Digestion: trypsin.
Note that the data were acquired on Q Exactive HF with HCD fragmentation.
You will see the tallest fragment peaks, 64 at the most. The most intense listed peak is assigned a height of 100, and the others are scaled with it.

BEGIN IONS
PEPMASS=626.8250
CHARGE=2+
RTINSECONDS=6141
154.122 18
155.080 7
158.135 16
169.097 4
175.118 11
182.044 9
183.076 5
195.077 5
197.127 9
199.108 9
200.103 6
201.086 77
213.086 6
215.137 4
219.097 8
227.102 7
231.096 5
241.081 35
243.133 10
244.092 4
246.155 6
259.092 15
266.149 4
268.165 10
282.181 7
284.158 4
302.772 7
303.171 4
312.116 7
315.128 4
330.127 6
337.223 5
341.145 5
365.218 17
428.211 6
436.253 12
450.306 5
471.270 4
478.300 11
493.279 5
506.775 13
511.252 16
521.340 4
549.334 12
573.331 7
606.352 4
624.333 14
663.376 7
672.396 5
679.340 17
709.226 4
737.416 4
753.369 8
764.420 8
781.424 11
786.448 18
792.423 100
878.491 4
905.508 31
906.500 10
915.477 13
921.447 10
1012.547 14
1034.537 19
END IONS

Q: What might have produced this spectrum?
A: IPAPVAGGEIEEA, secure, 99%

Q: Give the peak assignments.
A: 201.086 -> y2-H2O | 219.097 -> y2 | 244.092 -> internal GGE | 266.149 -> internal PAP | 268.165 -> internal APV | 282.181 -> b3 | 315.128 -> internal AGGE | 330.127 -> y3-H2O | 365.218 -> internal PAPV | 436.253 -> internal PAPVA | 450.306 -> a5 | 478.300 -> b5 | 511.252 -> internal PVAGGE | 521.340 -> a6 | 549.334 -> b6 | 606.352 -> b7 | 663.376 -> b8 | 792.423 -> b9 | 905.508 -> b10 | 1034.537 -> b11

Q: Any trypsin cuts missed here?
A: No missed sites.

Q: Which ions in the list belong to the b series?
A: b3, b5, b6, b7, b8, b9, b10 and b11.

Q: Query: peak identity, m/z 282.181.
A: Ion: b3. m/z: 282.181. Corresponds to the first 3 residues (IPA), charge 1+.

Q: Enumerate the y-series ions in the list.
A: y2.